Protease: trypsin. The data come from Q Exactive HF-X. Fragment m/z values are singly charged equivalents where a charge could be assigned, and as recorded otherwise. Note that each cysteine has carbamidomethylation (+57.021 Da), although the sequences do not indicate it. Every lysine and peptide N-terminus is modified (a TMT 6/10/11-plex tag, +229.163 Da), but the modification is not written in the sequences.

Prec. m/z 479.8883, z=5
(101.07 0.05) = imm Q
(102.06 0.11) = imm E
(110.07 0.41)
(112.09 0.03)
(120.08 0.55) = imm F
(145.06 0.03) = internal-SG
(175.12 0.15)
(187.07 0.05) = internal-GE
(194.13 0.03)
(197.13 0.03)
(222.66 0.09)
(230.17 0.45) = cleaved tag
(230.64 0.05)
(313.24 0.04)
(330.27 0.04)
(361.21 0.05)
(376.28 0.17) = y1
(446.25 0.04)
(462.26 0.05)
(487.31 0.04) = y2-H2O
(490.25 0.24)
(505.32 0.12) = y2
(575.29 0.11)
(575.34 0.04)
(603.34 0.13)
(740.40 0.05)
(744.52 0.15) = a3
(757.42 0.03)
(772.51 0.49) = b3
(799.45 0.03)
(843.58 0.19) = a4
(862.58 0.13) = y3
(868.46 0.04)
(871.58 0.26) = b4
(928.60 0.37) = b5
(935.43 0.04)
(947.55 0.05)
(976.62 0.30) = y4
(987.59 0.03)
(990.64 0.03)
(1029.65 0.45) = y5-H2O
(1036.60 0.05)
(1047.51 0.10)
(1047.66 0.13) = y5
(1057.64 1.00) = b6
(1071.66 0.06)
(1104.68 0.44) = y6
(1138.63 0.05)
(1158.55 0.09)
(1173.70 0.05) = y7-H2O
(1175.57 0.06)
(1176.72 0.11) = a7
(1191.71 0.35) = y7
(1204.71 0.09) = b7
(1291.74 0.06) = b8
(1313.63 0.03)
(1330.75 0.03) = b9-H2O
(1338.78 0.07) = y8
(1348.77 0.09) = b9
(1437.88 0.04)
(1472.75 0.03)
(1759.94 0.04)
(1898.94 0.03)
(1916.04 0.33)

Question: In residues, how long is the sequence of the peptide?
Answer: 14 residues.

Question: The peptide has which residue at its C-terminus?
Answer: Lysine, written K.

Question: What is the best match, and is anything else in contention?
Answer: GQKVGEFSGANKEK (confidence 99%)

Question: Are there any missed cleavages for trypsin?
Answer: The peptide has 2, after K3 and K12.

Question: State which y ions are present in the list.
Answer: y1, y2, y3, y4, y5, y6, y7 and y8.

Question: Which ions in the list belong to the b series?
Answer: b3, b4, b5, b6, b7, b8 and b9.

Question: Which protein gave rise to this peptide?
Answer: Thioredoxin (TXN, P10599), residues 83 to 96.